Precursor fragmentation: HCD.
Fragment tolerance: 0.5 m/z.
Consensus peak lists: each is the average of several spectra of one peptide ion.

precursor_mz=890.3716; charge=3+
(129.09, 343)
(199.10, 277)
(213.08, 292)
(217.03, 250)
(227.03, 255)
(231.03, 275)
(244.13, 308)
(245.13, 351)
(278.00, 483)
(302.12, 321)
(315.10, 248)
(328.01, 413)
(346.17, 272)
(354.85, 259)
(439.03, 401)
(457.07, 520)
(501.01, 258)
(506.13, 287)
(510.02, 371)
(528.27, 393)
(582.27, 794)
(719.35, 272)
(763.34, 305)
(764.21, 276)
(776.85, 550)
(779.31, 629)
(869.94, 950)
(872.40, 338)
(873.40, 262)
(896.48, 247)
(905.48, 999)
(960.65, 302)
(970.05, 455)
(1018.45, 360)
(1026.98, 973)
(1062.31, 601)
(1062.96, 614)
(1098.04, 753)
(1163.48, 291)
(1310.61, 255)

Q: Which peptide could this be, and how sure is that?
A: EDTEAANEAGEDGASEEGKGTDVEMK
Probability correct: 0.99

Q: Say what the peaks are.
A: 129.09 is y1-H2O; 217.03 is a2; 227.03 is b2-H2O; 245.13 is b2; 278.00 is y2; 328.01 is b3-H2O; 346.17 is b3; 457.07 is b4-H2O; 506.13 is y4; 719.35 is y14++; 776.85 is y15++; 779.31 is y7; 869.94 is y17++; 896.48 is y18-H2O++; 905.48 is y18++; 970.05 is y19++; 1026.98 is y20++; 1062.31 is y21++; 1098.04 is y22++

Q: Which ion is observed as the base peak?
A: m/z 905.48 is assigned as y18++, that is, the last 18 residues (AGEDGASEEGKGTDVEMK), charge 2+.

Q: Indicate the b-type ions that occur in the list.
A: b2 and b3.

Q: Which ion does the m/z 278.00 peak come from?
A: At m/z 278.00: y2, corresponding to the last 2 residues (MK), charge 1+.

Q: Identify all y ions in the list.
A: y2, y4, y7, y14, y15, y17, y18, y19, y20, y21 and y22.